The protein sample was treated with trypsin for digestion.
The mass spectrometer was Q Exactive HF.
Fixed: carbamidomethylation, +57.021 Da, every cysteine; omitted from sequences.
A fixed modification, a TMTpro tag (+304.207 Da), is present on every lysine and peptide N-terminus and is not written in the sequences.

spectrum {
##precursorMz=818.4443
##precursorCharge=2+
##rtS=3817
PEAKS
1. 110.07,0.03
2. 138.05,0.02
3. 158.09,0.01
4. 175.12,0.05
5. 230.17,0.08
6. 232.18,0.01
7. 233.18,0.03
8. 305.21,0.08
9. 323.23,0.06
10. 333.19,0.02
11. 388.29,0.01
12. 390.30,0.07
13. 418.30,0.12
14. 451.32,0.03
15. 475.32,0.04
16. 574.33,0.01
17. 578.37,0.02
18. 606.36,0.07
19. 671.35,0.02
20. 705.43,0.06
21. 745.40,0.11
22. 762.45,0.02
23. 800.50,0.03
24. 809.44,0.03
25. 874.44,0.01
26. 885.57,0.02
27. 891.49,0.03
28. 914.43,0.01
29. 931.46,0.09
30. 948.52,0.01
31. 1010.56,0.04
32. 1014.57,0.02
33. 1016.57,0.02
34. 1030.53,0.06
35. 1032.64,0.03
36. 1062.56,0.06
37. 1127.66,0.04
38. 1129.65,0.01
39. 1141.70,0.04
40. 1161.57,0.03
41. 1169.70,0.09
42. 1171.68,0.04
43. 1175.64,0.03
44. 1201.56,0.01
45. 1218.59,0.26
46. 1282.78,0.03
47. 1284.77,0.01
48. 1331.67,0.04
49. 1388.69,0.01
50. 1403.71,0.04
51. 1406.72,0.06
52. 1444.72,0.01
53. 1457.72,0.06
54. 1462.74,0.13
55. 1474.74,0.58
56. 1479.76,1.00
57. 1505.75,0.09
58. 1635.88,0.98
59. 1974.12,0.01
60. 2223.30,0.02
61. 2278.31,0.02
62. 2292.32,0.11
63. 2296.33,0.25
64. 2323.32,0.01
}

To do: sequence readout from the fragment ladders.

The precursor m/z of 818.4443 at charge 2+ translates to a neutral mass of 1634.874 Da.

Beginning at water plus a proton (19.018), read the y ions from the C-terminus:
y1 175.12: +156.10 = R
y3 333.19: +158.07 = possibly A + S, or G + T
y5 574.33: +241.14 = possibly L/I + Q
y7 745.40: +171.07 = possibly G + N
y8 874.44: +129.04 = E
y9 931.46: +57.02 = G
y10 1030.53: +99.07 = V
y11 1161.57: +131.04 = M
y12 1218.59: +57.02 = G
From the end of the y ladder to the whole peptide (MH+): 417.29 = L/I with the terminal +304.21

Series: b; read from: N-terminus; start: a proton (1.007):
b1 418.30: +417.29 = L/I with the terminal +304.21
b2 475.32: +57.02 = G
b3 606.36: +131.04 = M
b4 705.43: +99.07 = V
b5 762.45: +57.02 = G
b6 891.49: +129.04 = E
b7 948.52: +57.03 = G
b8 1062.56: +114.04 = N
b9 1175.64: +113.08 = L/I

b 1175.64 plus y 333.19 differs from the neutral mass plus two protons by 128.06 = Q

Reading, N- to C-terminus: LGMVGEGNLQ[158.07]R (unresolved stretches are given as masses). Any L could be I.

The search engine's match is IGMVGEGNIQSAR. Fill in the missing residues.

The gap of 158.07 is SA, calculated 158.069.
Peptide mass: 1634.873 Da (calculated).

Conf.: secure
Fragment ions: y1-17 at 158.09; y1 at 175.12; intact tag at 305.21; y3 at 333.19; a1 at 390.30; b1 at 418.30; b2 at 475.32; y5 at 574.33; a3 at 578.37; b3 at 606.36; y6-17 at 671.35; b4 at 705.43; y7 at 745.40; b5 at 762.45; precursor-18^2 at 809.44; y8 at 874.44; b6 at 891.49; y9-17 at 914.43; y9 at 931.46; b7 at 948.52; y10 at 1030.53; b8 at 1062.56; y11 at 1161.57; b9 at 1175.64; y12-17 at 1201.56; y12 at 1218.59; precursor at 1635.88